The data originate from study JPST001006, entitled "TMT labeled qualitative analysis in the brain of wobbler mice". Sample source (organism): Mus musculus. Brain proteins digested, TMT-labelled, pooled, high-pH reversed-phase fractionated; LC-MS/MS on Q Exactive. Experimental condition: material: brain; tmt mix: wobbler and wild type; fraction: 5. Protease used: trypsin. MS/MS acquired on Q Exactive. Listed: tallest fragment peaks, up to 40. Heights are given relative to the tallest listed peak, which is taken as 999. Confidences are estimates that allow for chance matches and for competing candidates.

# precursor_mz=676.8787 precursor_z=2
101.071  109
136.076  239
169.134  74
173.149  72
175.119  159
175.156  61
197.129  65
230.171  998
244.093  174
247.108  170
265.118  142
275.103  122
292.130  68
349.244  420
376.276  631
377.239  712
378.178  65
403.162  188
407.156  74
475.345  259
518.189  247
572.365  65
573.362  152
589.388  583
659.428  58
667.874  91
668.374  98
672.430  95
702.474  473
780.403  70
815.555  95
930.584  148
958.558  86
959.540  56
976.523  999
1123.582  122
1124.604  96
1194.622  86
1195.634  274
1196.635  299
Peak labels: immonium Y (136.076), y1 (175.119), tag ion (230.171), int. AYG (292.130), a1 (349.244), b1 (377.239), y3-NH3 (378.178), b3 (573.362), precursor-H2O++ (667.874), precursor-NH3++ (668.374), b4 (672.430), y7 (780.403), b7 (958.558), y9 (976.523)
Best match: [TMT6plex]-FPVVNTAYGR
Match confidence: 0.99
Modified residues: a TMT 6/10/11-plex tag on the N-terminus
Calculated monoisotopic mass: 1351.7451 Da
Precursor mass error: -1.7 ppm
Share of listed intensity explained: 47%
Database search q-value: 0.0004
From protein: Neuroligin-2 (Nlgn2, Q69ZK9)
Residues: 41-50
Organism: Mus musculus
Observed mass: 1351.743 Da
Residues whose order the peaks leave open: P2-V3, N5-A7, Y8-G9